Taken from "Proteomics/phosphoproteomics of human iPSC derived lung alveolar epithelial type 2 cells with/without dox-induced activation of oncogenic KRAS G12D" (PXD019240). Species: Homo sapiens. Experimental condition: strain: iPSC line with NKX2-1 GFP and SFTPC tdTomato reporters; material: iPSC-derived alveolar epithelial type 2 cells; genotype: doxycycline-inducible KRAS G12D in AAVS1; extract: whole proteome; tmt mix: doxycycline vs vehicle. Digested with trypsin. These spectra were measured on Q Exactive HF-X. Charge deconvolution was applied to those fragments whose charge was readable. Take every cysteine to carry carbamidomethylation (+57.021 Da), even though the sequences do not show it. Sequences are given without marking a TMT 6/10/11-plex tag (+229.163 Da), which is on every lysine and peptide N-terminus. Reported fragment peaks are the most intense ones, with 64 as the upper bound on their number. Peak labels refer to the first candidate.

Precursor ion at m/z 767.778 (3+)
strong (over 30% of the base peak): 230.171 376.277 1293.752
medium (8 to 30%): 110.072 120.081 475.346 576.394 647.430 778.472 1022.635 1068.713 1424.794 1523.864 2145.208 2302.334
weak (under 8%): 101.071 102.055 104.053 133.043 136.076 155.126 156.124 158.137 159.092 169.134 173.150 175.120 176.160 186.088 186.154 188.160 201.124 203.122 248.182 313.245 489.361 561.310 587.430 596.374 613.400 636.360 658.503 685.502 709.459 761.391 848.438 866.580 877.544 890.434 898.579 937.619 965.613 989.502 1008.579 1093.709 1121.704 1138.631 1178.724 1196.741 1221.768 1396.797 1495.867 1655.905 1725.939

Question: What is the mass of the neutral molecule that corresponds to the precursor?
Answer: With 1.00728 as the proton mass, (m/z − 1.00728) × 3 = 2300.312 Da.

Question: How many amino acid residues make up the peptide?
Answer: 18 amino acid residues.

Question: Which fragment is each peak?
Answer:
mz,ion
104.053,immonium M
201.124,internal TV
230.171,tag ion
376.277,y1
475.346,y2
576.394,y3
596.374,b3-NH3
613.400,b3
647.430,y4
709.459,b4-NH3
778.472,y5
877.544,y6
937.619,a7
965.613,b7
1008.579,y7
1022.635,b8
1093.709,a9
1121.704,b9
1178.724,b10
1293.752,b11
1396.797,a12
1424.794,b12
1495.867,a13
1523.864,b13
1725.939,b15

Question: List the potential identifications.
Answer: LNRLPAAGVGDMVMATVK
Est. probability: 99%

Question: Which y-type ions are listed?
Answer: y1, y2, y3, y4, y5, y6 and y7.

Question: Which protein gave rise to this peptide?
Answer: Large ribosomal subunit protein uL14 (RPL23, P62829), residues 49 to 66.

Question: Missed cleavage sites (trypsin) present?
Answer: 1; cleavage was missed after R3.

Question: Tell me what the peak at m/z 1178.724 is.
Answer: At m/z 1178.724: b10, corresponding to the first 10 residues (LNRLPAAGVG), charge 1+.